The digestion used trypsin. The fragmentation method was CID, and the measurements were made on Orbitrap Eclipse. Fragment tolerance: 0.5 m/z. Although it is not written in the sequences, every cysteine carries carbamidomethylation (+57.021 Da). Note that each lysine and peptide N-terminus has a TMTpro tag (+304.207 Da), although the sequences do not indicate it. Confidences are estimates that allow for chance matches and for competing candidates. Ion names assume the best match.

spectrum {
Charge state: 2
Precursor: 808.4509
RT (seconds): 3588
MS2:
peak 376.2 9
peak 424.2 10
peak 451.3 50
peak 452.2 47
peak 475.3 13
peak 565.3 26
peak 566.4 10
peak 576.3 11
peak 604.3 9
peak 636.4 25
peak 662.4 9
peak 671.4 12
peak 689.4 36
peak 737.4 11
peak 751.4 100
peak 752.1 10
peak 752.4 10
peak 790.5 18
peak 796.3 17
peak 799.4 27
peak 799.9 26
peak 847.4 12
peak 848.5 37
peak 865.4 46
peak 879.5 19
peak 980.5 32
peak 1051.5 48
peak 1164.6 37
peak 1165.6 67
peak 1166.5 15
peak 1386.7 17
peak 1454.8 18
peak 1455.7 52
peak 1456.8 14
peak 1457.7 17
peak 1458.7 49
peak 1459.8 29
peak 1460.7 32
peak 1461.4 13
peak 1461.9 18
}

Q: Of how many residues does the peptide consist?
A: Residue count: 9.

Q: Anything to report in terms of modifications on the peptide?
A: No, none.

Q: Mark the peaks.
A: 424.2 is a1 or y5-H2O++, 451.3 is y1, 565.3 is b2, 636.4 is b3, 662.4 is y3-H2O, 737.4 is y4, 751.4 is b4, 799.4 is parent-H2O++, 847.4 is y5-H2O, 865.4 is y5, 879.5 is b5, 980.5 is y6, 1051.5 is y7, 1164.6 is y8, 1165.6 is b8, 1166.5 is b8 M+1

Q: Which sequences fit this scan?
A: FIADQGNDK (very strong)

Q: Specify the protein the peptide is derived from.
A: ABC transport protein BldKB (KY5_5222c, A0A291QEL2), residues 304 to 312.